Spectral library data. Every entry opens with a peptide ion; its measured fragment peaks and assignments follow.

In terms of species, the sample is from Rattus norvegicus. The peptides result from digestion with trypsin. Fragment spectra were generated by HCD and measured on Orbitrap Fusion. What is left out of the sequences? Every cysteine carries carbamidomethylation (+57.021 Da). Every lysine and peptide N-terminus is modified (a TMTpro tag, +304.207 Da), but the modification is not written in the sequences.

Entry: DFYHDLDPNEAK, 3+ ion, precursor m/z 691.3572
136.076;9.4 <immonium Y>
167.082;3.5
173.499;4.0
181.108;2.5
184.108;3.1 <internal PN-28>
195.076;2.5
201.123;3.5
212.103;13.0 <internal PN>
230.170;9.1
232.177;2.3
233.180;3.2
244.093;2.7 <internal NE>
253.093;24.2 <internal HD>
301.130;2.8 <internal YH>
305.214;8.0 <intact tag>
324.119;4.4
341.145;10.2 <internal PNE>
348.167;2.5
366.177;2.9 <internal HDL>
367.161;4.5
388.288;5.3
412.183;2.5 <internal PNEA>
412.225;2.2
416.156;4.4 <internal YHD>
420.222;10.5
420.241;28.3 <b1>
431.751;6.6 <y5(2+)>
434.220;22.6 <b4(2+)>
451.320;37.8 <y1>
455.741;11.3
477.735;2.6
481.204;16.0 <internal HDLD>
482.728;2.3 <b5-18(2+)>
491.232;5.1
491.733;100.0 <b5(2+)>
522.357;33.2 <y2>
534.277;3.7
539.315;6.7 <a2>
548.275;6.1 <b6(2+)>
563.225;3.1 <internal FYHD>
567.310;40.9 <b2>
596.783;5.5 <b7-18(2+)>
605.788;37.5 <b7(2+)>
633.332;2.1
633.389;5.9 <y3-18>
644.268;2.6
651.399;17.4 <y3>
702.378;21.5 <a3>
729.371;3.6
730.373;72.6 <b3>
748.416;3.5 <y4-17>
765.442;13.7 <y4>
776.411;4.1
791.336;2.9
839.437;3.0 <a4>
844.483;2.3 <y5-18>
845.469;2.9 <y5-17>
862.495;36.9 <y5>
867.431;4.0 <b4>
977.522;5.0 <y6>
982.459;11.4 <b5>
1050.433;2.8
1055.450;3.3
1210.570;9.1 <b7>
Estimated probability: 99%

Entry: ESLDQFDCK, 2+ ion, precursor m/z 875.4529
173.501;22.8
175.119;38.1
230.114;5.1
230.170;34.4
232.177;7.1
233.180;13.3
245.150;5.0
248.193;4.8
255.134;5.9
272.172;5.4
273.144;21.7
288.203;55.1
305.214;31.2 <intact tag>
344.181;19.9
388.288;11.1
400.219;4.9
406.262;14.1 <a1>
417.245;35.7
434.257;47.8 <b1>
451.320;36.5 <y1>
459.208;13.9
521.289;18.0 <b2>
547.341;7.4
606.378;8.7 <a3>
611.350;44.4 <y2>
616.363;4.5 <b3-18>
634.373;10.9 <b3>
671.404;15.2
677.906;7.7
683.861;6.1
726.377;16.0 <y3>
749.400;44.1 <b4>
763.391;6.4
766.427;5.3
770.473;6.7
793.456;18.2
795.990;5.4
827.459;100.0
849.461;6.0 <a5>
861.463;12.3
866.446;7.1 <parent-18(2+)>
873.445;11.4 <y4>
877.457;19.0 <b5>
910.458;7.3
981.493;8.1
996.530;4.7 <a6>
1001.503;15.5 <y5>
1024.527;7.1 <b6>
1080.563;7.3
1107.577;4.6
1116.530;11.2 <y6>
1139.553;25.0 <b7>
1316.642;5.1 <y8>
1366.716;12.4
1492.773;7.1
1493.773;8.4
1494.776;8.8
1496.785;12.6
1498.792;14.7
1588.756;7.4
1589.755;11.7
1592.768;10.2
1593.772;11.3
1594.776;18.6
Estimated probability: 99%

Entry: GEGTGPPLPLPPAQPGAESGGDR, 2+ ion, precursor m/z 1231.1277
173.497;4.2
173.502;4.8
175.119;17.9 <y1>
197.128;2.8
227.103;7.5
230.170;9.7
233.180;4.3
271.176;4.2
288.203;22.8
305.214;13.5 <intact tag>
322.241;2.8
340.187;4.6
405.278;10.7
433.273;27.2
436.255;3.2
454.266;2.5
491.221;5.7 <y5>
491.278;6.2 <b2>
497.272;13.2
514.298;12.3
534.320;9.5
548.300;2.6 <b3>
548.373;8.3
564.313;2.8
619.791;4.2 <y13(2+)>
620.265;2.3 <y6>
620.368;6.2
621.352;4.0 <a4>
648.363;24.1
649.346;5.6 <b4>
678.374;2.6 <a5>
688.356;3.8 <b5-18>
706.369;12.3 <b5>
710.419;100.0
764.428;2.3
803.421;2.9 <b6>
825.446;9.7
832.449;3.0
845.374;16.1 <y9>
877.514;3.3
878.455;2.8 <y18(2+)>
885.473;2.4
903.485;4.0
940.475;2.3
985.564;9.2 <a8>
990.598;3.2
1013.558;16.1 <b8>
1034.527;2.4
1064.465;3.2
1141.518;3.4 <y12>
1164.571;2.4
1183.145;7.4
1195.698;4.4 <a10>
1220.571;2.4 <y13-18>
1221.553;4.0 <y13-17>
1222.590;3.3
1223.694;7.2 <b10>
1238.575;25.4 <y13>
1298.628;3.1
1375.690;4.4
1448.711;12.7 <y15>
1751.769;3.1
1813.834;6.0
1927.869;2.3
Estimated probability: 90%

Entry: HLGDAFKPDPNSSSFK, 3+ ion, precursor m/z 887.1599
173.502;29.8
175.119;12.4
175.156;9.3
226.119;13.3
230.170;58.6
232.177;11.8
233.180;26.9
304.211;7.7
305.215;66.6 <intact tag>
323.225;16.0
348.257;17.3
376.252;22.8
388.288;22.8
414.278;23.8 <a1>
418.298;11.9
442.274;55.1 <b1>
451.320;78.6 <y1>
452.283;27.8
484.324;9.2
493.293;8.0
544.341;17.9
547.370;10.2
548.373;100.0
555.357;19.2 <b2>
598.388;19.1 <y2>
609.862;50.8
621.425;10.4
635.405;9.1
653.325;23.8
661.457;14.0
670.388;8.7
677.416;7.7
685.420;13.9 <y3>
689.410;21.9 <b7(2+)>
689.912;23.5 <b7(2+) iso1>
727.406;28.5 <b4>
735.400;14.1
738.414;12.7
766.408;22.3
783.469;21.7
795.450;43.4 <b9(2+)>
846.536;12.0
859.483;8.5 <y5>
878.493;11.7
879.491;12.8
929.472;23.4
946.516;10.6
962.539;8.2
986.495;12.1
1003.518;11.0
1070.579;64.3 <y7>
1113.548;8.5
1114.551;41.7
1227.636;36.8
1241.629;10.1
1253.175;8.3
1282.658;13.4 <y9>
1283.661;16.3 <y9 iso1>
1430.757;9.5
1433.772;12.3
1435.778;10.1
1613.863;13.2
1618.880;7.8
1619.882;11.1
Estimated probability: 99%

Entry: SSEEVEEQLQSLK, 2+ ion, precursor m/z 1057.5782
173.497;16.4
173.502;26.5
175.119;6.5
230.170;60.1
232.177;9.0
233.180;25.9
274.547;5.7
288.203;7.4
305.215;47.5 <intact tag>
323.225;8.7
348.256;9.9
388.288;13.7
392.247;29.6 <b1>
404.283;29.1
417.174;6.5
418.298;11.0
433.273;6.5
434.256;8.4
445.254;6.1
450.317;8.8
451.320;100.0 <y1>
479.279;6.7 <b2>
483.241;7.0
546.258;6.0
560.164;5.9
564.404;39.7 <y2>
580.327;9.3 <a3>
608.321;23.6 <b3>
621.424;11.6
644.421;6.1
651.435;44.4 <y3>
709.369;10.3 <a4>
737.364;51.3 <b4>
740.359;6.4
752.853;6.3
762.469;12.6 <y4-17>
779.495;17.2 <y4>
822.414;10.3
836.431;36.1 <b5>
850.005;13.0
892.578;13.9 <y5>
896.501;6.4
911.502;8.8
965.475;35.5 <b6>
1009.586;7.6
1048.575;7.8 <parent-18(2+)>
1078.820;5.9
1094.516;28.0 <b7>
1111.540;10.7
1149.681;10.5 <y7>
1222.575;34.2 <b8>
1261.961;6.0
1278.722;16.8 <y8>
1335.656;10.1 <b9>
1446.691;7.4 <b10-17>
1463.717;16.1 <b10>
1533.839;6.2
1541.869;7.8
1550.752;6.4 <b11>
1645.816;8.3 <b12-18>
1825.566;6.1
1954.999;7.2
1957.016;11.6
1959.037;12.9
Estimated probability: 99%